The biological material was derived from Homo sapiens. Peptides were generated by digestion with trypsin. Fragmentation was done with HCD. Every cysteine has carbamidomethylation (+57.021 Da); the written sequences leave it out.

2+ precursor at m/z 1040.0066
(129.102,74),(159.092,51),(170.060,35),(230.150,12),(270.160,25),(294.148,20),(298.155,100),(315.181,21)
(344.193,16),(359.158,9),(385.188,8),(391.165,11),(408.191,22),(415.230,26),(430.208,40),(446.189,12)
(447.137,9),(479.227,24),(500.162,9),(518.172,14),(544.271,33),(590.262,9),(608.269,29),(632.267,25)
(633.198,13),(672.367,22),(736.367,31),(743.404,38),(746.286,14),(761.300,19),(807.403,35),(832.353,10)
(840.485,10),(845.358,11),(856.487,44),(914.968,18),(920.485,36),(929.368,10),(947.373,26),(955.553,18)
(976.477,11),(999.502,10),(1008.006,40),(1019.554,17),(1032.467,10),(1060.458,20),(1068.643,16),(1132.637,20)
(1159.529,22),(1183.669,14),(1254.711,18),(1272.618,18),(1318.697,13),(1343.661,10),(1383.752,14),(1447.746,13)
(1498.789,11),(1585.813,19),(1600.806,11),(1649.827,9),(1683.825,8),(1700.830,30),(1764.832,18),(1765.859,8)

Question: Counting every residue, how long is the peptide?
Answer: The peptide is 18 residues long.

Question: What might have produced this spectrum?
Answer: WKDSDEADLVLAKEANM[Oxidation]K
ID confidence: 99%

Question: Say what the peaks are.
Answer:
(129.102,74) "y1-H2O",(159.092,51) "immonium W",(170.060,35) "none",(230.150,12) "y2-CH4SO",(270.160,25) "none",(294.148,20) "y2",(298.155,100) "b2-NH3",(315.181,21) "b2"
(344.193,16) "y3-CH4SO",(359.158,9) "none",(385.188,8) "none",(391.165,11) "y3-NH3",(408.191,22) "y3",(415.230,26) "y4-CH4SO",(430.208,40) "b3",(446.189,12) "int. KDSD"
(447.137,9) "int. DSDE",(479.227,24) "y4",(500.162,9) "none",(518.172,14) "none",(544.271,33) "y5-CH4SO",(590.262,9) "y5-H2O",(608.269,29) "y5",(632.267,25) "b5"
(633.198,13) "none",(672.367,22) "y6-CH4SO",(736.367,31) "y6",(743.404,38) "y7-CH4SO",(746.286,14) "none",(761.300,19) "none",(807.403,35) "y7",(832.353,10) "b7"
(840.485,10) "none",(845.358,11) "none",(856.487,44) "y8-CH4SO",(914.968,18) "none",(920.485,36) "y8",(929.368,10) "b8-H2O",(947.373,26) "b8",(955.553,18) "y9-CH4SO"
(976.477,11) "none",(999.502,10) "none",(1008.006,40) "precursor-CH4SO²⁺",(1019.554,17) "y9",(1032.467,10) "a9",(1060.458,20) "b9",(1068.643,16) "y10-CH4SO",(1132.637,20) "y10"
(1159.529,22) "b10",(1183.669,14) "y11-CH4SO",(1254.711,18) "y12-CH4SO",(1272.618,18) "b11",(1318.697,13) "y12",(1343.661,10) "none",(1383.752,14) "y13-CH4SO",(1447.746,13) "y13"
(1498.789,11) "none",(1585.813,19) "y15-CH4SO",(1600.806,11) "none",(1649.827,9) "none",(1683.825,8) "none",(1700.830,30) "y16-CH4SO",(1764.832,18) "y16",(1765.859,8) "none"